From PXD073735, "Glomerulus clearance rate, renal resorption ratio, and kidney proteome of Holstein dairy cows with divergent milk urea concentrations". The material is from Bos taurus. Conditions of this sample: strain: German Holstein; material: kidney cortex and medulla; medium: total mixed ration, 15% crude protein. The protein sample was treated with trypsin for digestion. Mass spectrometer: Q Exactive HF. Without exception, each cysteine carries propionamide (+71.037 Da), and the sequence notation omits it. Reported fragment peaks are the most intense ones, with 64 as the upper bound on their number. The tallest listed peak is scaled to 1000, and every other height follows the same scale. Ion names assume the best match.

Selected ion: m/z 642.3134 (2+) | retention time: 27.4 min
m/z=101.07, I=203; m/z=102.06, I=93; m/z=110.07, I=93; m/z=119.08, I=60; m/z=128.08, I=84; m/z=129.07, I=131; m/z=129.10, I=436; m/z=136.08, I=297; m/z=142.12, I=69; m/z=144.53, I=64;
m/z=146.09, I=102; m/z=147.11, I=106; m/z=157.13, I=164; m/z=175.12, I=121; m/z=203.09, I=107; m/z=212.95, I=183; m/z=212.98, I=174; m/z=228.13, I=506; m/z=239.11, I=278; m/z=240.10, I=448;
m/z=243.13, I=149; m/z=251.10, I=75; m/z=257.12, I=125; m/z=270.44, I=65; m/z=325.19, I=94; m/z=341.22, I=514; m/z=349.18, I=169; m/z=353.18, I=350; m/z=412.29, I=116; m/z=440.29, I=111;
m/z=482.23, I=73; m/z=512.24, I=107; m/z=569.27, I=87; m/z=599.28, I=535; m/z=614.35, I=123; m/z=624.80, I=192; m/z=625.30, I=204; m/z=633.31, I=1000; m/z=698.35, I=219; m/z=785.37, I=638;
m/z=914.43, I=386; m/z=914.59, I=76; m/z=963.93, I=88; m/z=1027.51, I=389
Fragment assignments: [(175.12, "y1 +R"), (349.18, "y3 +SS"), (512.24, "y4 +Y"), (599.28, "y5 +S"), (698.35, "y6 +V"), (785.37, "y7 +S"), (914.43, "y8 +E"), (1027.51, "y9 +L"), (257.12, "b2 +QQ"), (239.11, "b2-H2O"), (240.10, "b2-NH3"), (353.18, "b3-NH3"), (482.23, "b4-NH3"), (101.07, "a1"), (633.31, "precursor-H2O^2"), (243.13, "internal LE"), (251.10, "internal SY"), (102.06, "immonium E"), (136.08, "immonium Y")]
Suggested sequence: QQLESVSYSSR
Match probability: 99%
Formula: C53H86N16O21
Bonds covered: 8 of 10
Species: Bos taurus
Residues whose order the peaks leave open: none